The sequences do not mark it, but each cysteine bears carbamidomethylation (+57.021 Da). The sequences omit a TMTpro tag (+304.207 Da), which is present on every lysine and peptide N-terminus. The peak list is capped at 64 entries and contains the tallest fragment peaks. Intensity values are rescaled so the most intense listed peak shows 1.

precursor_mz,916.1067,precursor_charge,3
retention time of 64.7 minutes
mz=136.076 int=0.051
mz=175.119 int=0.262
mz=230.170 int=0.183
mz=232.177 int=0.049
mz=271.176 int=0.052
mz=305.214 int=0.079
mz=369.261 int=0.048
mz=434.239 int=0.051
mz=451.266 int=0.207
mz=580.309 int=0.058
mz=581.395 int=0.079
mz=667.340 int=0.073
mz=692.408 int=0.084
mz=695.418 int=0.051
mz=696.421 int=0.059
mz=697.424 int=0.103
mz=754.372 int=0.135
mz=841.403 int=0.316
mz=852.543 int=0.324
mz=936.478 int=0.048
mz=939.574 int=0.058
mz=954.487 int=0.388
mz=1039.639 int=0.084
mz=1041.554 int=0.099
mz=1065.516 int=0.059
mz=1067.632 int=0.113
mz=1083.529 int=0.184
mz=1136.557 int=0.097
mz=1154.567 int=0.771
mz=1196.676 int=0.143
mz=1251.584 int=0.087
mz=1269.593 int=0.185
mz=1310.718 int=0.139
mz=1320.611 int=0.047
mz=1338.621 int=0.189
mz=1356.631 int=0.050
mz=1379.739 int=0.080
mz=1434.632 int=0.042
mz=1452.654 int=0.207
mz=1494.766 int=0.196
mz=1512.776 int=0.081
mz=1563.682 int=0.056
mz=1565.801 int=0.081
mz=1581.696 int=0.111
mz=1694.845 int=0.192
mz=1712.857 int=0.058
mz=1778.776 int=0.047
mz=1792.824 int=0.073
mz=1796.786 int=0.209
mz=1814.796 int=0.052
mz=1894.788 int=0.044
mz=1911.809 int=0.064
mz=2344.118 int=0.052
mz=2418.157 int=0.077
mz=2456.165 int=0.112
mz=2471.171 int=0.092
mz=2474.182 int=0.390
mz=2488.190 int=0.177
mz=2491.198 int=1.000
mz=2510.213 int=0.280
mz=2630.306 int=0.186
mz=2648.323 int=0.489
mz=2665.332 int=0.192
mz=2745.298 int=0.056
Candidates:
  KDSQENS[Phospho]DAELSSSEYIR	99%
Calculated monoisotopic mass: 2745.2991 Da
Mass error: -0.3 ppm
Backbone bonds with an ion: 16 of 17
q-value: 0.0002
Protein: Chromosome alignment-maintaining phosphoprotein 1 (Champ1, Q8K327)
Residues: 611-628
Organism: Mus musculus
Neutral mass: 2745.298 Da
Order taken from the database: Y16-I17
Fragment ions: [(136.076, "imm(Y)"), (175.119, "y1"), (271.176, "y2-NH3"), (305.214, "intact tag"), (369.261, "b1++"), (434.239, "y3-NH3"), (451.266, "y3"), (580.309, "y4"), (667.340, "y5"), (754.372, "y6"), (841.403, "y7"), (852.543, "b2"), (936.478, "y8-H2O"), (939.574, "b3"), (954.487, "y8"), (1039.639, "a4"), (1065.516, "y9-H2O"), (1067.632, "b4"), (1083.529, "y9"), (1136.557, "y10-H2O"), (1154.567, "y10"), (1196.676, "b5"), (1251.584, "y11-H2O"), (1269.593, "y11"), (1310.718, "b6"), (1338.621, "y12-H3PO4"), (1379.739, "b7-H3PO4"), (1452.654, "y13-H3PO4"), (1494.766, "b8-H3PO4"), (1565.801, "b9-H3PO4"), (1581.696, "y14-H3PO4"), (1694.845, "b10-H3PO4"), (1792.824, "b10"), (1796.786, "y16-H3PO4"), (1911.809, "y17-H3PO4")]

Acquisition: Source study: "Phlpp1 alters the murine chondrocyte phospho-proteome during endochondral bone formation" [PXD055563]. The sample was obtained from Mus musculus. Experimental condition: material: chondrocytes; extract: phosphopeptide enriched (Fe-NTA); fraction: 03. Cleaved with trypsin. The peptides were measured on Orbitrap Fusion Lumos.